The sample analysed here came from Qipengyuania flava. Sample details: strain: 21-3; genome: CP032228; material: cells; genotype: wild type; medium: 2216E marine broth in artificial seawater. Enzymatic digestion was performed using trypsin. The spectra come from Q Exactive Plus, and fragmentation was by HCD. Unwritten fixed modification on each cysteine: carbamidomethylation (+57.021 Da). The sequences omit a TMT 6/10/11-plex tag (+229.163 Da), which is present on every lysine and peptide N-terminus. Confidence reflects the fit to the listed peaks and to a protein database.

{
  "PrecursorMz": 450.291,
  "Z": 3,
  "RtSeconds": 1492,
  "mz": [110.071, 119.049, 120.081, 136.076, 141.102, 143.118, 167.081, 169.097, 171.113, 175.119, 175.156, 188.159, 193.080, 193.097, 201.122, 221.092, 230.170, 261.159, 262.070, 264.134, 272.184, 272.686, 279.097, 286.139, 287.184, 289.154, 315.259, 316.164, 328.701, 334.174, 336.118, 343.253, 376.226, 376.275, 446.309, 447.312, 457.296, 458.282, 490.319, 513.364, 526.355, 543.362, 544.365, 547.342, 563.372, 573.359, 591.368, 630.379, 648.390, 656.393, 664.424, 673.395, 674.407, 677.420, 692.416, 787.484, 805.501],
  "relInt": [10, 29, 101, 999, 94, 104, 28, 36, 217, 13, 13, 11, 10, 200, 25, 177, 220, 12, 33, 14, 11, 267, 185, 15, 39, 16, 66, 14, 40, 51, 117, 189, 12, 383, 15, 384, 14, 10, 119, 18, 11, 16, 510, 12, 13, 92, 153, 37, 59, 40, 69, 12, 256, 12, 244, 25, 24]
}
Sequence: IFTTLPAK - secure, 99%
Matched intensity: 56%
Cleavages seen: 7 of 7
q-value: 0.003
Measured neutral mass: 1347.851 Da
Ions assigned: 120.081 = Imm-F | 141.102 = int. PA-CO | 169.097 = int. PA | 230.170 = cleaved tag | 272.686 = y3(2+) | 287.184 = y6(3+) | 315.259 = a1 | 343.253 = b1 | 376.275 = y1 | 447.312 = y2 | 490.319 = b2 | 526.355 = y3-H2O | 544.365 = y3 | 563.372 = a3 | 573.359 = b3-H2O | 591.368 = b3 | 664.424 = a4 | 674.407 = b4-H2O | 692.416 = b4 | 787.484 = b5-H2O | 805.501 = b5